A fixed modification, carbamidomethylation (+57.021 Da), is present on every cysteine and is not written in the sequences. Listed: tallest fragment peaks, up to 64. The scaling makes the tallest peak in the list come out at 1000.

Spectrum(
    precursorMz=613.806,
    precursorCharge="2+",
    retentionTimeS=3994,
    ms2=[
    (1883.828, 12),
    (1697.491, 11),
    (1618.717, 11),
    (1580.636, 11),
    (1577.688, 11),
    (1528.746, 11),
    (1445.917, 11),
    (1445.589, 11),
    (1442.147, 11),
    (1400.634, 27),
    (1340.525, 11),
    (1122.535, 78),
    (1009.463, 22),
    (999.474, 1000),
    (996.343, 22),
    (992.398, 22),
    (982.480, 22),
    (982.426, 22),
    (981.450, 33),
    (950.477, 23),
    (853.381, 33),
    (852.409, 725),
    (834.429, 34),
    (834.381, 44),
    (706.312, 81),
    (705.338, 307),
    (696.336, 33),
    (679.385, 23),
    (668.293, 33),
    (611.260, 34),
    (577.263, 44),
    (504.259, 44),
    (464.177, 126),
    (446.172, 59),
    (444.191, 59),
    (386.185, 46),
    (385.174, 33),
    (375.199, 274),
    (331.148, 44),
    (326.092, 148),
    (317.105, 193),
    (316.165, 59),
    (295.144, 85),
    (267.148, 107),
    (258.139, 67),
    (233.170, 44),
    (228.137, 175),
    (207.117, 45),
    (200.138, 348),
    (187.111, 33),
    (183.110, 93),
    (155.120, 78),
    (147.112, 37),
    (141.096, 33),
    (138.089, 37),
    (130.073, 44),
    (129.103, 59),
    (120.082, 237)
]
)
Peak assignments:
ion	m/z
y1 +K	147.112
y4 +DIE	504.259
y6 +SN	705.338
y7 +F	852.409
y8 +F	999.474
b2 +NL	228.137
b3 +F	375.199
y1-18	129.103
y8-18	981.450
b6-17	706.312
a2	200.138
internal FF-28	267.148
internal FF	295.144
internal SND	317.105
internal FSND	464.177
imm(F)	120.082
Peptide: NLFFSNDIEK
Confidence: 99%
Modifications: none
Theoretical neutral mass: 1225.5979 Da
Cleavages seen: 5 of 9
Residues whose order the peaks leave open: N1-L2, S5-N6, D7-E9

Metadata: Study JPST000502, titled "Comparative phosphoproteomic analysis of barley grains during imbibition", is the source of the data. Peptides were produced with trypsin as the protease. Measured on TripleTOF 5600.